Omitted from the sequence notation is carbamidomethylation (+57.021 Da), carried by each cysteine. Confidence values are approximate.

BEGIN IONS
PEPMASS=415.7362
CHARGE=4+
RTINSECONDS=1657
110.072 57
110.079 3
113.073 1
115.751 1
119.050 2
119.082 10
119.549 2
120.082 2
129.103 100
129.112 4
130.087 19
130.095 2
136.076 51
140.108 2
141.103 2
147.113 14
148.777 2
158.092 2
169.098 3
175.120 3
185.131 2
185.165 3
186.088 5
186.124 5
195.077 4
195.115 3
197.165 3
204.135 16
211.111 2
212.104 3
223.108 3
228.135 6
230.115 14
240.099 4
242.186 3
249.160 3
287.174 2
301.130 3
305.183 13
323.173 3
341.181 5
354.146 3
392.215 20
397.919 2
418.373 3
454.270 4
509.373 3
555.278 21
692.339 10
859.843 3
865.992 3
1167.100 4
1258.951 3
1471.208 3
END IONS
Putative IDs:
1. KKVDKLNAAHYSTGK - 0.99
Elemental formula: C73H122N22O22 | Monoisotopic mass: 1658.9104 Da | Mass error: +3.2 ppm | Explained intensity: 75% | Measured neutral mass: 1658.916 Da
Peak annotations: immonium H = 110.072; b2++ = 129.103; y1-NH3 = 130.087; immonium Y = 136.076; y1 = 147.113; internal NA-CO = 158.092; internal NA = 186.088; y2-H2O = 186.124; y2 = 204.135; internal LN = 228.135; internal KL = 242.186; y3-H2O = 287.174; internal HY = 301.130; y3 = 305.183; y4 = 392.215; b4-NH3 = 454.270; y5 = 555.278; y6 = 692.339

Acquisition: Taxon: Homo sapiens. Peptides were generated by digestion with trypsin. Fragment ions were generated by HCD.